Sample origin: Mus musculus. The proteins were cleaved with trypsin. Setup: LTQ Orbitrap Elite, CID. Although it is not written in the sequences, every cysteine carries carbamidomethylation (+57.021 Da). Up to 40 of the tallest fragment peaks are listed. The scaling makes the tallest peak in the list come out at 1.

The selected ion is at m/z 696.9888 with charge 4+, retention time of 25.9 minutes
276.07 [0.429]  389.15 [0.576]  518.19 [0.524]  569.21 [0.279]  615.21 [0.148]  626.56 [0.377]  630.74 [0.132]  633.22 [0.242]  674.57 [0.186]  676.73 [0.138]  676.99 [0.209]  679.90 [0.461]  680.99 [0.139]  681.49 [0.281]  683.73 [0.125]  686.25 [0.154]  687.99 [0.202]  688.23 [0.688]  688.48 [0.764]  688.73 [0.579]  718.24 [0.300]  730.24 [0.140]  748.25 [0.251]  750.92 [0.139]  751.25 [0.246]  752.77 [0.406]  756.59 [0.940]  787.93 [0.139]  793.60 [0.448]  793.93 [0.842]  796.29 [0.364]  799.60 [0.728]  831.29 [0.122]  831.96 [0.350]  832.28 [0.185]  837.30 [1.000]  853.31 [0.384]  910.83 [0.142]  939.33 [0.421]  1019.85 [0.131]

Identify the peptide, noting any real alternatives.
CDLEDDCGDNSDESHCEM[+15.9949]HQCR - 0.99

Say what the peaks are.
630.74 -> y_9++, 752.77 -> y_11++, 796.29 -> y_12++, 853.31 -> y_13++, 569.21 -> y_13+++, 910.83 -> y_14++, 939.33 -> y_15++, 626.56 -> y_15+++, 679.90 -> y_16+++, 718.24 -> y_17+++, 756.59 -> y_18+++, 799.60 -> y_19+++, 837.30 -> y_20+++, 276.07 -> b_2, 389.15 -> b_3, 518.19 -> b_4, 633.22 -> b_5, 748.25 -> b_6, 686.25 -> y_10-H2O++, 615.21 -> b_5-H2O, 730.24 -> b_6-H2O, 680.99 -> p-CH4SO++++

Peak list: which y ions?
y9, y11, y12, y13, y14, y15, y16, y17, y18, y19 and y20.

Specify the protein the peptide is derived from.
Sortilin-related receptor (Sorl1, O88307), residues 1138 to 1159.